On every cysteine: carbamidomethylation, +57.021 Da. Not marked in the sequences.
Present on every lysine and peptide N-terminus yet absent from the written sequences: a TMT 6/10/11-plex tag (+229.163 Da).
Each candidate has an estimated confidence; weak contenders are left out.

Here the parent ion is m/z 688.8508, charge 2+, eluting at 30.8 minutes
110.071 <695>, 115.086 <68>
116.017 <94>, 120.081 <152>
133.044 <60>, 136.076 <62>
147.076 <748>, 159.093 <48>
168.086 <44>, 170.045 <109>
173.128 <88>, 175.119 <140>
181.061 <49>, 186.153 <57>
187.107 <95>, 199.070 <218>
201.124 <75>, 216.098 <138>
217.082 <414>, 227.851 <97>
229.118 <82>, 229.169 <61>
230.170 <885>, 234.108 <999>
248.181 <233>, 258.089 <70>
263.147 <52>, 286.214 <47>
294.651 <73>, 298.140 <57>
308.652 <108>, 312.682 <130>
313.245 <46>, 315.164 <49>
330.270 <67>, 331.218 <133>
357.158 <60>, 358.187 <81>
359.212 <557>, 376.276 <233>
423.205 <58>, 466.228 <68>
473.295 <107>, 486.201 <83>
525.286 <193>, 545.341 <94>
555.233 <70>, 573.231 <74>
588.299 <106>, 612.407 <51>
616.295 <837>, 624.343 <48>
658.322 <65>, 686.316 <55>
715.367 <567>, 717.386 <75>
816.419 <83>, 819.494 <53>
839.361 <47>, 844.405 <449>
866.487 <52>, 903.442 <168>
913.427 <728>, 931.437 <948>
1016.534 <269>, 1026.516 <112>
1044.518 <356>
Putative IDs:
#1 EPCVESLVSQ: confident
Chemical formula: C55[13C]4H98N13[15N]O21S
Mass error: +1.0 ppm
Cleavages seen: 8 of 9
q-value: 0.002
Source protein: Apolipoprotein A-II (APOA2, P02652)
Residues: 27-36
Species: Homo sapiens
Measured neutral mass: 1375.687 Da
Explained peaks:
ion	m/z
y1	147.076
y2	234.108
b1	359.212
b3	616.295
b4	715.367
b5	844.405
b6	931.437
b7	1044.518
y2-H2O	216.098
y2-NH3	217.082
y3-H2O	315.164
b6-H2O	913.427
b7-H2O	1026.516
a1	331.218
a3	588.299
a6	903.442
internal SL-CO	173.128
internal VS	187.107
internal SL	201.124
internal VE	229.118
internal PC	258.089
internal PCV	357.158
internal PCVE	486.201
internal PCVES	573.231
internal PCVESL	686.316
immonium C(cam)	133.044
cleaved tag	230.170

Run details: The sample was obtained from Homo sapiens. Digestion was done with trypsin. Spectra were acquired by HCD fragmentation; the instrument was Orbitrap Exploris 480.